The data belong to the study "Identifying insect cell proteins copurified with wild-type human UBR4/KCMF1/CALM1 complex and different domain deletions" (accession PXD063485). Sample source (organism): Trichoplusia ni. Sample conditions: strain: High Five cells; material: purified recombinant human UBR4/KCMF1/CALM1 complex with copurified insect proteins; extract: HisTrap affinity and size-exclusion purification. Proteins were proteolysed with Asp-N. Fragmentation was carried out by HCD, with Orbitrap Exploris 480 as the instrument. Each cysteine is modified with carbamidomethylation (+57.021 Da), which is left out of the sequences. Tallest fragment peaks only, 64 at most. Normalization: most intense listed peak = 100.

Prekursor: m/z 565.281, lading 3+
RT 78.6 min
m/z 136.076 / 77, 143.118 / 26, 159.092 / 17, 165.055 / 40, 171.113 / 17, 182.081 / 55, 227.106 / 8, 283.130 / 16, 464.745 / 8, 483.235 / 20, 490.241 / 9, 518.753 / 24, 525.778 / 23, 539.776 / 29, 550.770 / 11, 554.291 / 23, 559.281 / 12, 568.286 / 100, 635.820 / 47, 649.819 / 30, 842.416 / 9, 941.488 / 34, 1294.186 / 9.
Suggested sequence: VAIERAWDHGYLTY - 99%
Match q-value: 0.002
Residues whose order the peaks leave open: V1-A2, I3-D8
Marked peaks: 136.08 (Y immonium); 143.12 (a2+); 159.09 (W immonium); 171.11 (b2+); 182.08 (y1+); 283.13 (y2+); 539.78 (b9++); 559.28 (y4+); 568.29 (b10++); 649.82 (b11++); 941.49 (b8+)